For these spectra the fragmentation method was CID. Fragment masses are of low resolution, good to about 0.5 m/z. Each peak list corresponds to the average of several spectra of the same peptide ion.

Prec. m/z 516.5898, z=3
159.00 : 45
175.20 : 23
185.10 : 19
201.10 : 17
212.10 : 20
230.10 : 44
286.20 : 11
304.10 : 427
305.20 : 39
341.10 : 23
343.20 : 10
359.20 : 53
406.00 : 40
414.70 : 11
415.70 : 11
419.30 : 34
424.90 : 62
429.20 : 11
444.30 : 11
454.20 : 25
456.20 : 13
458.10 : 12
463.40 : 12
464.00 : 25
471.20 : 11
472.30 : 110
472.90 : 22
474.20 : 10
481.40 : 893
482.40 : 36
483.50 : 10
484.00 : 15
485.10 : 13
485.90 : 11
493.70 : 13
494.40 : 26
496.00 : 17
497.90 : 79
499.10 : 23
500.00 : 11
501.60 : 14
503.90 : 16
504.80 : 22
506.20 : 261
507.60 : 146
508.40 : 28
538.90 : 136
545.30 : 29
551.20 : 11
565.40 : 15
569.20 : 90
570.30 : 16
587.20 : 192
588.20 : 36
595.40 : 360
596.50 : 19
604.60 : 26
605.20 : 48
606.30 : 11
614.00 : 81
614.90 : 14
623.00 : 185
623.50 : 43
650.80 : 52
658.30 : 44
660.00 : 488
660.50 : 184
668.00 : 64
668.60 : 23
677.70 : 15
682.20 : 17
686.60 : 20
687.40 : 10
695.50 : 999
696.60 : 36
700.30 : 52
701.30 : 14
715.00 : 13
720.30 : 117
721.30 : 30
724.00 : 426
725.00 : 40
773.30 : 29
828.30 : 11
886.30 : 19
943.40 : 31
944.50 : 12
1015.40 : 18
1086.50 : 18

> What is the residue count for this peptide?
14 amino acid residues.

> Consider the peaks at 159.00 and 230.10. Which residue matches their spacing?
Gap: 71.10 | Match: alanine (A) | Residue mass: 71.04

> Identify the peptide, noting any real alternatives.
TGAELDIKDVSDER
Reliability: high

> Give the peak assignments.
b2 (159.00); y1 (175.20); b3-H2O (212.10); b3 (230.10); y2 (304.10); b4-H2O (341.10); b4 (359.20); y7²⁺ (424.90); b5-H2O (454.20); y8²⁺ (481.40); y4 (506.20); y9²⁺ (538.90); b6-H2O (569.20); b6-H2O iso1 (570.30); b6 (587.20); y10²⁺ (595.40); y5 (605.20); y5 iso1 (606.30); b12-H2O²⁺ (614.00); b12²⁺ (623.00); y11-H2O²⁺ (650.80); y11²⁺ (660.00); y12²⁺ (695.50); b7 (700.30); b7 iso1 (701.30); y6 (720.30); y6 iso1 (721.30); y13²⁺ (724.00); b9 (943.40); b9 iso1 (944.50)

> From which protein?
Microtubule-associated protein 1B (Map1b, P15205), residues 1229 to 1242.

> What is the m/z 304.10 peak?
Ion y2 is the peak at m/z 304.10: the last 2 residues (ER), charge 1+.

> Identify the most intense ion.
m/z 695.50 is labelled y12²⁺, which refers to the last 12 residues (AELDIKDVSDER), charge 2+.

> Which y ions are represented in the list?
y1, y2, y4, y5, y6, y7, y8, y9, y10, y11, y12 and y13.